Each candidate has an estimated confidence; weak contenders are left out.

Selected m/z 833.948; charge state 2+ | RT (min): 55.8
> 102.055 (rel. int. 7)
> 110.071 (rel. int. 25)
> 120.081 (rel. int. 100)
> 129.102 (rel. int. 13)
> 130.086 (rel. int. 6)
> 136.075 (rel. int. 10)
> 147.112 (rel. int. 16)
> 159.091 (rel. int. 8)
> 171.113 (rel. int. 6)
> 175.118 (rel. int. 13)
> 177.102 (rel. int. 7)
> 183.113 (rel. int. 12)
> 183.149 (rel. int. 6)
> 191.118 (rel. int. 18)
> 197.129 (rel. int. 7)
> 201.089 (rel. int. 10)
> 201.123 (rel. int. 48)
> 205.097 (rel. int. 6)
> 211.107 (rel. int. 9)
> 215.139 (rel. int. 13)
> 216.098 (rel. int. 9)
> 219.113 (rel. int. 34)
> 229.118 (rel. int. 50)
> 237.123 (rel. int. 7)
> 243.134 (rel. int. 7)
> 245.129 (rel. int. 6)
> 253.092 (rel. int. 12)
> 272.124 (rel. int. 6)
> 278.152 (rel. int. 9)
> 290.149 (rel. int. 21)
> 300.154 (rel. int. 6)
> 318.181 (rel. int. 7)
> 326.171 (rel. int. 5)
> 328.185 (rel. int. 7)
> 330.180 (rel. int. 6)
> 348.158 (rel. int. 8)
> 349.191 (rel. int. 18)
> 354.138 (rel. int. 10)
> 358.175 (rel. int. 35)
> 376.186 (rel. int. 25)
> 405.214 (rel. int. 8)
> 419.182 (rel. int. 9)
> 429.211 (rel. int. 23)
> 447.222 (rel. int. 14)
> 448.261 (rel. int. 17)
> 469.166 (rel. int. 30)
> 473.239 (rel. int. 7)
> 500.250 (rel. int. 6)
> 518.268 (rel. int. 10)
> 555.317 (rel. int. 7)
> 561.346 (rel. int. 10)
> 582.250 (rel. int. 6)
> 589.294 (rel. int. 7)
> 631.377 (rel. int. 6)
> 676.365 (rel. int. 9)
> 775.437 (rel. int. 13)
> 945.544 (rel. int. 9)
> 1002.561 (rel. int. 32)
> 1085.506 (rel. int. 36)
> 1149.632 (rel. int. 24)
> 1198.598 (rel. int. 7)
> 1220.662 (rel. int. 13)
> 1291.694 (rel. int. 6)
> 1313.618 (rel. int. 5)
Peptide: EVFAAFGGIVDIVAMK - 99%
Elemental formula: C78H123N17O21S
Calculated monoisotopic mass: 1665.8800 Da
Source protein: RRM domain-containing protein (PCOR1329_LOCUS14800, A0ABN9QTI7)
Identified fragments: immonium F (120.081), b2 (229.118), a2 (201.123), b3-H2O (358.175), int. FA (219.113), y10 (1002.561), b3 (376.186), y11 (1149.632), b4-H2O (429.211), int. FAA (290.149), int. FA-CO (191.118), y3 (349.191), y4 (448.261), y1 (147.112), b4 (447.222), y12 (1220.662), y1-H2O (129.102), y7 (775.437), y5 (561.346), b5 (518.268), y9 (945.544), y2 (278.152), y6 (676.365), b2-H2O (211.107), int. IVD (328.185), int. FG-CO (177.102), int. VFA (318.181), a1 (102.055), b5-H2O (500.250), y13 (1291.694), y1-NH3 (130.086), int. FG (205.097), int. GI (171.113)

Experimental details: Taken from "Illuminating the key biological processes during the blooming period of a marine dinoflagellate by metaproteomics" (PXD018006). Species sampled: Prorocentrum donghaiense. Experimental condition: material: cells (field phytoplankton); setting: coastal sea, dinoflagellate bloom area; extract: tryptic peptides, high-pH reversed-phase fraction. For digestion, trypsin was used. Tandem mass spectra were obtained on Q Exactive HF by means of HCD fragmentation.